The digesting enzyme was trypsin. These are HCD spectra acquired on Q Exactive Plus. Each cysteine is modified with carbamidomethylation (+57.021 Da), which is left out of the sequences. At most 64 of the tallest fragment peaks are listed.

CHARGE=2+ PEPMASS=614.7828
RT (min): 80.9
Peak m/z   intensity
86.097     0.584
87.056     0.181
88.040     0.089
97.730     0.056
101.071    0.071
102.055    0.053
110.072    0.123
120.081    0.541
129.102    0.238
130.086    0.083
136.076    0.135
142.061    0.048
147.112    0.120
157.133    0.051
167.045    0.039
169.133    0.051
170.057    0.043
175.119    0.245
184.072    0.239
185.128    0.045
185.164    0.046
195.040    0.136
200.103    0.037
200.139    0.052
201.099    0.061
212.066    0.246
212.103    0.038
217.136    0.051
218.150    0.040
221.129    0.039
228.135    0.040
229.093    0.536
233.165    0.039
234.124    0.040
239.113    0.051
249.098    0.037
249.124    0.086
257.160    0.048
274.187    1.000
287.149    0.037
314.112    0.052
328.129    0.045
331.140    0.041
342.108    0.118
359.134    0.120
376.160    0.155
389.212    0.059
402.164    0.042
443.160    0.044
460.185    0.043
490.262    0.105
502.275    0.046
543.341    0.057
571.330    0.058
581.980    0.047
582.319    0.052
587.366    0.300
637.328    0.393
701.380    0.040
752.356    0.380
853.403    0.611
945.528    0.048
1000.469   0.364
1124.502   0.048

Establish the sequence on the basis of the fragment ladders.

The neutral mass calculated from the precursor m/z 614.7828 and charge 2+ is 1227.551 Da.

Beginning at water plus a proton (19.018), read the y ions from the C-terminus:
y1 175.119: +156.101 = R
y2 274.187: +99.068 = V
y3 389.212: +115.025 = D
y4 490.262: +101.050 = T
y5 637.328: +147.066 = F
y6 752.356: +115.028 = D
y7 853.403: +101.047 = T
y8 1000.469: +147.066 = F
Remaining mass between the last y ion and MH+: 228.09 = possibly M + P, or N + N

b ladder from the N-terminus, baseline proton = 1.007:
b2 229.093: +228.086 = possibly M + P, or N + N
b3 376.160: +147.067 = F

What the steps support is {228.086}FTDFTDVR; they leave the rest open.

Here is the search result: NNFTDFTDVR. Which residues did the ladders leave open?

228.086 Da is NN, whose residues add up to 228.086.
Whole peptide: calculated 1227.552 Da, measured 1227.551.

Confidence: very high, 99%
Peak identities:
y1	175.119
y2	274.187
y3	389.212
y4	490.262
y5	637.328
y6	752.356
y7	853.403
y8	1000.469
b2	229.093
b3	376.160
y2-NH3	257.160
b2-NH3	212.066
b3-NH3	359.134
b4-NH3	460.185
a1	87.056
a2	201.099
int(FT-CO)	221.129
int(FT)	249.124
imm. D	88.040
imm. F	120.081